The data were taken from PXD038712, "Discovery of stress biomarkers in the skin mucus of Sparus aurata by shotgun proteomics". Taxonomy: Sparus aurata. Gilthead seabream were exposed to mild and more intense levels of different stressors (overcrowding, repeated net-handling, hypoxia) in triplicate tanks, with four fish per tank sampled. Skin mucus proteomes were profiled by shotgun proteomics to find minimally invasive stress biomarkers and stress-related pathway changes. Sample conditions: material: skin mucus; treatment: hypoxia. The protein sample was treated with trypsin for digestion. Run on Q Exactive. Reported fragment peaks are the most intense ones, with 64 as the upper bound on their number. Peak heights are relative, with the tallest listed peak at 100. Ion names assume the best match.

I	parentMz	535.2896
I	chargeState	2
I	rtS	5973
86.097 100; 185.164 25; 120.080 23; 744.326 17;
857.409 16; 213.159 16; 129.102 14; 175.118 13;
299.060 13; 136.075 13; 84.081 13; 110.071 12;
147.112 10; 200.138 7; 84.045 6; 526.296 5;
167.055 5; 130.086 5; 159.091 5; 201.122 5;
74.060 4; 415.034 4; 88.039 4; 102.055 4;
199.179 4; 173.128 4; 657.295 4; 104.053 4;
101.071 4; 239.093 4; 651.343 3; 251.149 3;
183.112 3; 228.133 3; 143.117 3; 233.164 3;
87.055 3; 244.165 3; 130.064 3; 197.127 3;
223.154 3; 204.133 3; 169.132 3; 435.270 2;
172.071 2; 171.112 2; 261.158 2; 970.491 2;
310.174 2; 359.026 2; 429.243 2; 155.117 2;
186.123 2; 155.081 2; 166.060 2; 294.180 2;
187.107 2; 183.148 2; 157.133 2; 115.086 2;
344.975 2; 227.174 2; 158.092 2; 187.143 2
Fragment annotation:
ion	m/z
y1	175.118
y5	657.295
y6	744.326
y7	857.409
y8	970.491
b2	213.159
y1-NH3	158.092
a2	185.164
int. LS-CO	173.128
int. LS-H2O	183.112
int. LL-CO	199.179
int. LS	201.122
int. LL	227.174
immonium L/I	86.097
immonium D	88.039
immonium F	120.080
immonium Y	136.075
Plausible peptides:
1) VLLSGYFDR, 99%
Precursor mass error: +4.0 ppm | Matched intensity: 57% | Cleavages seen: 5 of 8 | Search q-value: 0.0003 | Taxon: Sparus aurata | Neutral mass: 1068.565 Da | Order not shown by the fragments: G5-D8